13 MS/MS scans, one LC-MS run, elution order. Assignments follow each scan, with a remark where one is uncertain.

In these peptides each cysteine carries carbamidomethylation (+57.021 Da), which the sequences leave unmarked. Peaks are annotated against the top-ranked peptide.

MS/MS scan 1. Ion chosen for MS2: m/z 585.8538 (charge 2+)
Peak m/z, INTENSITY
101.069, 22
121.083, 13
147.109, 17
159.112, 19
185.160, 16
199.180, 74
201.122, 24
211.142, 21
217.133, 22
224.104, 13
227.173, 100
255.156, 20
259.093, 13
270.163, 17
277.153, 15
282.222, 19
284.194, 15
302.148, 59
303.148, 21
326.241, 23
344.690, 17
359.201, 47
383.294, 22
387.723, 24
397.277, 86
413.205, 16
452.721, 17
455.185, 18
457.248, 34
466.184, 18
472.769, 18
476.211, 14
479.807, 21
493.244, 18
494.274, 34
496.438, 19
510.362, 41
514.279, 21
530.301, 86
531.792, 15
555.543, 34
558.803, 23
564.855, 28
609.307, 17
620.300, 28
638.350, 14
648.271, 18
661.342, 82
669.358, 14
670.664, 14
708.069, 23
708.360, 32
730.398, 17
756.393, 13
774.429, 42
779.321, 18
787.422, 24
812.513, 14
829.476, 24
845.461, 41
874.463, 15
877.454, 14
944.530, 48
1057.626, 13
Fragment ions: 227.173 = b2; 397.277 = b4; 530.301 = y4; 661.342 = y5; 199.180 = a2; 944.530 = y8; 359.201 = y3; 774.429 = y6; 845.461 = y7; 510.362 = b5; 387.723 = y6^2+; 326.241 = b3; 303.148 = internal-MK(+43.01); 472.769 = y8^2+; 284.194 = internal-IVA; 812.513 = b7; 1057.626 = y9
Top candidate: LIVALMK(+43.01)PSR - high

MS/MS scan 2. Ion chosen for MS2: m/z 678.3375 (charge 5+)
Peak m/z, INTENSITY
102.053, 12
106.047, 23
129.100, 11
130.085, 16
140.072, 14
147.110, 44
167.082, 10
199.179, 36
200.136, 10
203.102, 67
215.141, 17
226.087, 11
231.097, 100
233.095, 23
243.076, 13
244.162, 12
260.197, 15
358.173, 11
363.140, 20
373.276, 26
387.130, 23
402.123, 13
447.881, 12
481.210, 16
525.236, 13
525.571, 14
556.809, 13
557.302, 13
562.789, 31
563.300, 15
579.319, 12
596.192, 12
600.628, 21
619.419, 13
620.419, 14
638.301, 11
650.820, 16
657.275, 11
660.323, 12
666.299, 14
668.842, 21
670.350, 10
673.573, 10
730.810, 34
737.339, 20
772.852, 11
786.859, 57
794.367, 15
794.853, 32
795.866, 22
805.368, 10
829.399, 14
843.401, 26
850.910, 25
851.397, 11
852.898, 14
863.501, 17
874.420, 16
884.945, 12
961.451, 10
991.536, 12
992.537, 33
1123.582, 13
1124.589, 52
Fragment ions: none made
Top candidate: none found

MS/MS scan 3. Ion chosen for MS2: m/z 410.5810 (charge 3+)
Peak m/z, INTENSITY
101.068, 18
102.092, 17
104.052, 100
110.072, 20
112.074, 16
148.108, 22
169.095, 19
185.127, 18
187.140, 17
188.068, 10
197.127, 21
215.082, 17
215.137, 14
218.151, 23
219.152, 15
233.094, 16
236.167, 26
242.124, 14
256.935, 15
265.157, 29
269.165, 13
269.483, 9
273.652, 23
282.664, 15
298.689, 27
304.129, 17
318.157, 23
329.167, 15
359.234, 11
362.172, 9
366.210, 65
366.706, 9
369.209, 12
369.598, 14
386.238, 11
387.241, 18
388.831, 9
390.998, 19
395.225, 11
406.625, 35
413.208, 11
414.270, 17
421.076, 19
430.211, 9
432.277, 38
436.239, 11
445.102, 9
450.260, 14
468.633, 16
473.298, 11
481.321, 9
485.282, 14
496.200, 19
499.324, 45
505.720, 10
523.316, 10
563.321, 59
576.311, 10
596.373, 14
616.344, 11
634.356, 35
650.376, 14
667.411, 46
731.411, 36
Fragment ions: 104.052 = imm. M; 366.210 = y7^2+; 563.321 = y5; 667.411 = b6; 499.324 = b4; 432.277 = y4; 731.411 = y7; 634.356 = y6; 298.689 = b5^2+; 218.151 = y2; 273.652 = y5-17^2+; 197.127 = internal-TI-18; 169.095 = internal-PA; 185.127 = internal-IA; 414.270 = y4-18; 233.094 = internal-MT; 650.376 = b6-17; 450.260 = b8^2+; 596.373 = b5; 215.137 = internal-TI; 369.209 = b3-17; 386.238 = b3; 616.344 = y6-18; 481.321 = b4-18
Top candidate: (+43.01)-TLKIPAMTIAK - moderate; else TLK(+43.01)IPAMTIAK - very low

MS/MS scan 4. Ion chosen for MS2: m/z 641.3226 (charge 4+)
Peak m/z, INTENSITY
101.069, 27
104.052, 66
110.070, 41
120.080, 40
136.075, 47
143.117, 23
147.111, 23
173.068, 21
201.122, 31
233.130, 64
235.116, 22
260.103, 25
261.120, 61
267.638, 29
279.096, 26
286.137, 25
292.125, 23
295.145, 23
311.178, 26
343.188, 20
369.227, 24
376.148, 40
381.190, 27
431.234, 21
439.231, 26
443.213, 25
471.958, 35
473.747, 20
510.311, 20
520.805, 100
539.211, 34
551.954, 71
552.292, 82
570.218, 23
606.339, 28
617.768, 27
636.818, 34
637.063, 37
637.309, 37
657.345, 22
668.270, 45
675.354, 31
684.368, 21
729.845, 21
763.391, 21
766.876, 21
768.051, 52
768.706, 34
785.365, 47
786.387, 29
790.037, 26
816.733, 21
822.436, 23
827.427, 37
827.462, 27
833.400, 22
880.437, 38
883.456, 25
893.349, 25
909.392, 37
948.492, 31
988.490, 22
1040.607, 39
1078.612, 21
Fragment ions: 552.292 = y9-18^2+; 551.954 = y14^3+; 104.052 = imm. M; 233.130 = a2; 261.120 = b2; 768.051 = y20^3+; 136.075 = imm. Y; 785.365 = b14^2+; 110.070 = imm. H; 376.148 = b3; 880.437 = y7; 637.309 = prec-17^4+ iso1; 637.063 = prec-17^4+; 909.392 = b8; 827.427 = y14^2+; 636.818 = prec-18^4+; 539.211 = b4; 948.492 = y16^2+; 675.354 = y18^3+; 101.069 = imm. Q; 311.178 = y5^2+; 279.096 = internal-YD; 260.103 = internal-MQ; 883.456 = y15-17^2+; 147.111 = y1; 292.125 = internal-YGA; 235.116 = internal-PH; 833.400 = b15-17^2+
Top candidate: PYDYGALEPHINAQIMQLHHSK - moderate

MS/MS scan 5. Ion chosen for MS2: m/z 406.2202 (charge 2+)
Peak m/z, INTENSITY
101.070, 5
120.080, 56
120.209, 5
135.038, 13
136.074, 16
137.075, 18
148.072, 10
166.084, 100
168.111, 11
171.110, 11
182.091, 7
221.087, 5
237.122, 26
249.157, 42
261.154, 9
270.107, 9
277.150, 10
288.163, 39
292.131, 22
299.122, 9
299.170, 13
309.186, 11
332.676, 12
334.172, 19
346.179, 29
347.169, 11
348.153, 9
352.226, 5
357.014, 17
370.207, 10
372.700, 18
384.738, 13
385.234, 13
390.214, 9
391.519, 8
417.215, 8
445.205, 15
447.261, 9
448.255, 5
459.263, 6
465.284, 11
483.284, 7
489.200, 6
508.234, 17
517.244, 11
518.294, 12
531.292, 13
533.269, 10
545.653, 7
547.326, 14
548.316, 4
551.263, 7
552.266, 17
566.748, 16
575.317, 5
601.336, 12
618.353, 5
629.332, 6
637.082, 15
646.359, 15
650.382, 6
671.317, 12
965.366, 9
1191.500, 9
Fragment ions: 166.084 = y1; 120.080 = imm. F; 249.157 = a2; 237.122 = y2; 334.172 = b3; 136.074 = imm. Y; 646.359 = b6; 299.170 = internal-GIQ; 347.169 = y3-18; 370.207 = internal-GIQA; 277.150 = b2; 447.261 = b4; 348.153 = y3-17; 629.332 = b6-17; 575.317 = b5; 618.353 = a6; 101.070 = imm. Q
Top candidate: LYGIQAF - high

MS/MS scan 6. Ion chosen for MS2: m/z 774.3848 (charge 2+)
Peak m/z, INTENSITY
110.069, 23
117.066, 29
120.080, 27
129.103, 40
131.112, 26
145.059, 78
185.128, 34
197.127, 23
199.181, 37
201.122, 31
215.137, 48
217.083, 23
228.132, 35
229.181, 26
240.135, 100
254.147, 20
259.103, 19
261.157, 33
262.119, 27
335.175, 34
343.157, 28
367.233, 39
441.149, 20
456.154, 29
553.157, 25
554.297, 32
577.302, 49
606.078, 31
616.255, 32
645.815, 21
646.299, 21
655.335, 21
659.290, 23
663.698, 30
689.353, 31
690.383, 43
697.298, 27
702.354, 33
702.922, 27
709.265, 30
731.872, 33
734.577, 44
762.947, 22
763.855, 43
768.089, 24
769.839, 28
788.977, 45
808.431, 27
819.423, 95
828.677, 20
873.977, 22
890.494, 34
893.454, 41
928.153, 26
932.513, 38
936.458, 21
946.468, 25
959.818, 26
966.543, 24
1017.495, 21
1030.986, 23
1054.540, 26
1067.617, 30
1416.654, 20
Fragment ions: 240.135 = b2-18; 819.423 = y7; 145.059 = b1; 577.302 = y5; 690.383 = y6; 129.103 = y1-18; 932.513 = y8; 335.175 = y3; 702.354 = y12^2+; 616.255 = b5; 117.066 = a1; 343.157 = internal-LND; 645.815 = y11^2+
Top candidate: (+43.01)-TLNDELEIIEGMK - high

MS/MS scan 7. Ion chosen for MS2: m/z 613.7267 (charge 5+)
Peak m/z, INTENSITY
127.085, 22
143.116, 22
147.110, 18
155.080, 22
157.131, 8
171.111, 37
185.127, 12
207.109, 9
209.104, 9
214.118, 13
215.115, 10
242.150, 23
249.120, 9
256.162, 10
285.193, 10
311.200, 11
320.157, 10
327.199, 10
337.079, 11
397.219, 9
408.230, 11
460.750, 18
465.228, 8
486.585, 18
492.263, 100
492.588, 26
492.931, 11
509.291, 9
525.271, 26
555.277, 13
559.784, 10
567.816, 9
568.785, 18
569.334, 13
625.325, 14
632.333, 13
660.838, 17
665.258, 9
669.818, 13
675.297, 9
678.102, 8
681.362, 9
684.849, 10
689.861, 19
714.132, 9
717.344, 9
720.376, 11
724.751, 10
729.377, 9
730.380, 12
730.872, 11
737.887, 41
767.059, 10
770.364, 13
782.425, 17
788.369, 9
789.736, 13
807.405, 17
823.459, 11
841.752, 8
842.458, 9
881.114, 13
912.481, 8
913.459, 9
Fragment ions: 492.263 = y4; 737.887 = y14^2+; 171.111 = b2; 525.271 = y9^2+; 242.150 = b3; 155.080 = internal-PG; 143.116 = a2; 127.085 = internal-PG-28; 568.785 = y10^2+; 460.750 = y8^2+; 660.838 = y12^2+; 782.425 = b23^3+; 807.405 = y7; 625.325 = y11^2+; 214.118 = internal-AAA; 789.736 = y22^3+; 555.277 = internal-PGALSE; 730.380 = b14-18^2+; 185.127 = internal-AL; 720.376 = y6; 730.872 = b14-17^2+; 559.784 = y10-18^2+; 327.199 = internal-AAAL; 256.162 = internal-AAL; 729.377 = y14-17^2+; 209.104 = internal-HA; 567.816 = b11^2+; 157.131 = internal-AL-28
Top candidate: VAAALTK(+43.01)AVEHLDDLPGALSELSDLHAHK - very low

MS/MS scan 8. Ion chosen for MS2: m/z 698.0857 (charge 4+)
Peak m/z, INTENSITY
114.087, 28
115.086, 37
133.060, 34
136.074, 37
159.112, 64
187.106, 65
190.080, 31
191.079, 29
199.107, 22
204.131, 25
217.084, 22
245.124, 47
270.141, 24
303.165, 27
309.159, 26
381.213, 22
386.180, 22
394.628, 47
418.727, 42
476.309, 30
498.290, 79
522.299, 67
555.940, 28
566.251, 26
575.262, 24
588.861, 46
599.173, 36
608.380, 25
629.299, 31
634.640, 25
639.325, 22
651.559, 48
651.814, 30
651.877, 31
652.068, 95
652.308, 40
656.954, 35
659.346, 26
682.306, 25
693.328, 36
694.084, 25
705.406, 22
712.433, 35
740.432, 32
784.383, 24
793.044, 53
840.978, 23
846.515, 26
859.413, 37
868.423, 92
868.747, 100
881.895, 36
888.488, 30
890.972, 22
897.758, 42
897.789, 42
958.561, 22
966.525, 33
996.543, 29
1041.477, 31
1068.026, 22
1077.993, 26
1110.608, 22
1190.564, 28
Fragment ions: none made
Top candidate: unknown

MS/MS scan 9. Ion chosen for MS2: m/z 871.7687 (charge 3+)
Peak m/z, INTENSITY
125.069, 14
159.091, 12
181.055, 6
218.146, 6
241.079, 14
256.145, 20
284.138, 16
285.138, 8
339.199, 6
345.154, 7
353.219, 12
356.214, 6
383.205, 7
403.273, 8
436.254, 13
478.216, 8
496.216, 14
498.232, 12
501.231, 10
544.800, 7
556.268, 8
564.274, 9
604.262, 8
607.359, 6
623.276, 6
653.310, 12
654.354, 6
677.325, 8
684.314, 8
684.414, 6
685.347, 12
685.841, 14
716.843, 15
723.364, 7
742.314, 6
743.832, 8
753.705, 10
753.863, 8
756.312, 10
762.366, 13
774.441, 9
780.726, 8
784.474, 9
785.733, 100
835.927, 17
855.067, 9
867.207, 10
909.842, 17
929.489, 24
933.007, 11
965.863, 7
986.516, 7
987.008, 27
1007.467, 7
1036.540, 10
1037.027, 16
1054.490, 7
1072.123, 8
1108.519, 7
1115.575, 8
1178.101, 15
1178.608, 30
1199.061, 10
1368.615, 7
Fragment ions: 785.733 = y21^3+; 1178.608 = y21^2+ iso1; 987.008 = y18^2+; 929.489 = y17^2+; 1178.101 = y21^2+; 241.079 = b2-18; 436.254 = y8^2+; 159.091 = imm. W; 756.312 = b6; 1036.540 = y19^2+; 774.441 = y7; 986.516 = y9; 623.276 = b5-18; 218.146 = y2
Top candidate: EEPWVDPNSPVLLEDPVLCALAK, carrying a sodium ion in place of a proton (+21.982 Da) at an undetermined site - low

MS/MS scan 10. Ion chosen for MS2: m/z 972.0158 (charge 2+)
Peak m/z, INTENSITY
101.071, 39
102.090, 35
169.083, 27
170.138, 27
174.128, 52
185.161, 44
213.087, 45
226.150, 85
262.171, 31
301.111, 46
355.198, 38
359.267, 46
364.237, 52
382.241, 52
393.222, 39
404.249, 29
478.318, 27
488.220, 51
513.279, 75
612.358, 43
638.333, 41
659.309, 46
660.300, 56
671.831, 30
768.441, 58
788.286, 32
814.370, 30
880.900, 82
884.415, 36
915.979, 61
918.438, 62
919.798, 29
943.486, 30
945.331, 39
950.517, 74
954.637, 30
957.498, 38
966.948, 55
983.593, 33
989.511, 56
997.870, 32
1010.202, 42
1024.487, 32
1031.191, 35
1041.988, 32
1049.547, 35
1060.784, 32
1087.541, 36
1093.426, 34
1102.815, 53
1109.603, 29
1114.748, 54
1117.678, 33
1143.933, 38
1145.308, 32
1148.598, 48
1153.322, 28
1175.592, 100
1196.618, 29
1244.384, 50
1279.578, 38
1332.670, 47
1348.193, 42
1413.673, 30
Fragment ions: none made
Top candidate: no peptide assigned

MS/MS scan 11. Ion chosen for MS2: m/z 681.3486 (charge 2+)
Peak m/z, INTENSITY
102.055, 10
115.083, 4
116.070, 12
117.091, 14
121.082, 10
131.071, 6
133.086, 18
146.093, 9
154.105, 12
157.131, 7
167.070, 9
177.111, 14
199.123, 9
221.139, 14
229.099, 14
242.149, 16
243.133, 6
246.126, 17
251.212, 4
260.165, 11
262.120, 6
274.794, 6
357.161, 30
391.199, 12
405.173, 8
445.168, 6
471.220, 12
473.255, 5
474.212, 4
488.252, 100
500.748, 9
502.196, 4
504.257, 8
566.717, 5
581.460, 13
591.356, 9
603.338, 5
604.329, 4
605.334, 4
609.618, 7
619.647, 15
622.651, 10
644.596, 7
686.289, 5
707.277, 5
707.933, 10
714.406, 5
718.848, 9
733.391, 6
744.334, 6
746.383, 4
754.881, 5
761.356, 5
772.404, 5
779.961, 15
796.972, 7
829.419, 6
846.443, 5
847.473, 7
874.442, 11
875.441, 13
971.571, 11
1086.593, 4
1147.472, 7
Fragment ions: 488.252 = y4; 242.149 = y2-18; 391.199 = y3; 471.220 = y4-17; 874.442 = b7; 102.055 = imm. E; 504.257 = internal-FGWL; 405.173 = b3; 243.133 = y2-17; 744.334 = b6-17; 445.168 = b4-17; 846.443 = a7; 761.356 = b6
Top candidate: QEFGWLIPMQL - very high

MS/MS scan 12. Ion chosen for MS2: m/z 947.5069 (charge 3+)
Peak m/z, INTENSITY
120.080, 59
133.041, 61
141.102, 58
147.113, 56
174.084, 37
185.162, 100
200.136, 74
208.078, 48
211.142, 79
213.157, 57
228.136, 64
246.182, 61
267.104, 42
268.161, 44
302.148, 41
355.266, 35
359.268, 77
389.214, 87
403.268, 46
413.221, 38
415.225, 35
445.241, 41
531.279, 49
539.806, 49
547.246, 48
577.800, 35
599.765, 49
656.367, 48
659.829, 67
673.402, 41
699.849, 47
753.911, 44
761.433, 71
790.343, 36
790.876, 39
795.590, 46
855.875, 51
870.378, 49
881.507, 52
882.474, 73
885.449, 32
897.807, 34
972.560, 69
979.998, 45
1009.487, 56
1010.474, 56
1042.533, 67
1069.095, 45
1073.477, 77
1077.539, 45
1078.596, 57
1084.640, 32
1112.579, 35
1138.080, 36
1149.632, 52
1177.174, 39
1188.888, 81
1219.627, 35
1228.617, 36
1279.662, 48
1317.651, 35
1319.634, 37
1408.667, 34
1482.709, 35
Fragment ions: 185.162 = a2; 359.268 = y3; 882.474 = y8; 120.080 = imm. F; 213.157 = b2; 1078.596 = y10; 1009.487 = b10; 147.113 = y1; 1149.632 = y11; 531.279 = y10-17^2+; 539.806 = y10^2+; 753.911 = y14^2+; 1112.579 = y21^2+; 1219.627 = b12
Top candidate: IVAFADAAVEPIDFPIAPVYAASMVLK, carrying a sodium ion in place of a proton (+21.982 Da) at an undetermined site - low

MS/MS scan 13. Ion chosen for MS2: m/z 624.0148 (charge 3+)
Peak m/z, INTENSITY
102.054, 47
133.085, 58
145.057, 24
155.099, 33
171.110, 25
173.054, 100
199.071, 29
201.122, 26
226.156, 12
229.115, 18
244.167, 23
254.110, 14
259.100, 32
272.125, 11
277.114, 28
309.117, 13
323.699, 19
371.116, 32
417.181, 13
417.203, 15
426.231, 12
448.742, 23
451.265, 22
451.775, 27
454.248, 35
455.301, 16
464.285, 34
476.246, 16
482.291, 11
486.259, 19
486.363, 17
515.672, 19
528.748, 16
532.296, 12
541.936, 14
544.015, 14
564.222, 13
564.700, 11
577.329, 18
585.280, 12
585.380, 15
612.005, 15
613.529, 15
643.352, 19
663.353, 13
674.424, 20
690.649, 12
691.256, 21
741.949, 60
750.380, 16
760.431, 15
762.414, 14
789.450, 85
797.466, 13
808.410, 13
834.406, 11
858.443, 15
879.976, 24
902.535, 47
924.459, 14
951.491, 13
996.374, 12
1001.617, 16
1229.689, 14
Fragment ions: 173.054 = b1; 789.450 = y7; 741.949 = y14^2+; 902.535 = y8; 102.054 = imm. E; 371.116 = b3-17; 451.775 = y8^2+; 674.424 = y6; 486.363 = y4; 750.380 = b7-18; 417.181 = internal-IDGM; 797.466 = y15-17^2+; 426.231 = internal-SQPL
Top candidate: (+43.01)-ESQPLLGTVIDGMLLLK - low

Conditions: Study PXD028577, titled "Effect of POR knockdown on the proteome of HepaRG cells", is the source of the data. Organism(s): Homo sapiens. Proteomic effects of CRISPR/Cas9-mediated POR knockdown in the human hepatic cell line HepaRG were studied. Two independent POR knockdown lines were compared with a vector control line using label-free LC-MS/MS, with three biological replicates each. The sample: strain: HepaRG; material: differentiated HepaRG cells. Protease: trypsin. These spectra were measured on 6550 iFunnel Q-TOF LC/MS.